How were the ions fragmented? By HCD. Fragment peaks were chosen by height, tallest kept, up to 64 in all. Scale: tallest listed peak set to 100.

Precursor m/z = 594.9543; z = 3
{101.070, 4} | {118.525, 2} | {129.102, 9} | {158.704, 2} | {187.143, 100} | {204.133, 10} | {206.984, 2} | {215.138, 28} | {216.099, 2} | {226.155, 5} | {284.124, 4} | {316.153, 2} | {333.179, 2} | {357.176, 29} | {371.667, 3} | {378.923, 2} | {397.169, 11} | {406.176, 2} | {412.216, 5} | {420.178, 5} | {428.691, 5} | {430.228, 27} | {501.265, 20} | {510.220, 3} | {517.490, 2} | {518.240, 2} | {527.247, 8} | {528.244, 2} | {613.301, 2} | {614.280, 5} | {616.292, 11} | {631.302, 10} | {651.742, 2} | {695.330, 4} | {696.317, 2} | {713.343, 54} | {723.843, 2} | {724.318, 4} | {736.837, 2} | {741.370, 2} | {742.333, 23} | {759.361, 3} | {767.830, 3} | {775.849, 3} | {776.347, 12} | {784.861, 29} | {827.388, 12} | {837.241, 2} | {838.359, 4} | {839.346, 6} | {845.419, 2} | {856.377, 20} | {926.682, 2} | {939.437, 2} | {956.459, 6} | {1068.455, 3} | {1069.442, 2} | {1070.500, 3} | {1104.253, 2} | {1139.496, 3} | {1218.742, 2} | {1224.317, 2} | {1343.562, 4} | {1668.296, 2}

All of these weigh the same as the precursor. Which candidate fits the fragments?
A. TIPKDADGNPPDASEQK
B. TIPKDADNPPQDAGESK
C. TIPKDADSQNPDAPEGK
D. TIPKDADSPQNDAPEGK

The answer is C. Looking at matched b and y ions, we get 4 for A, 4 for B, 14 for C and 9 for D.

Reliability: very high
Labelled peaks: 101.070 imm. Q, 129.102 y1-H2O, 187.143 a2, 204.133 y2, 215.138 b2, 216.099 int(SQ), 226.155 int(PK), 284.124 int(PDA), 333.179 y3, 357.176 y7++, 412.216 y4-H2O, 430.228 y4, 501.265 y5, 510.220 int(PDAPE), 527.247 b10-NH3++, 614.280 int(PKDADS), 616.292 y6, 695.330 y7-H2O, 696.317 y7-NH3, 713.343 y7, 741.370 b7, 775.849 y15-H2O++, 776.347 y15-NH3++, 784.861 y15++, 827.388 y8, 939.437 b9-NH3, 956.459 b9, 1070.500 b10, 1139.496 y11-H2O, 1343.562 y13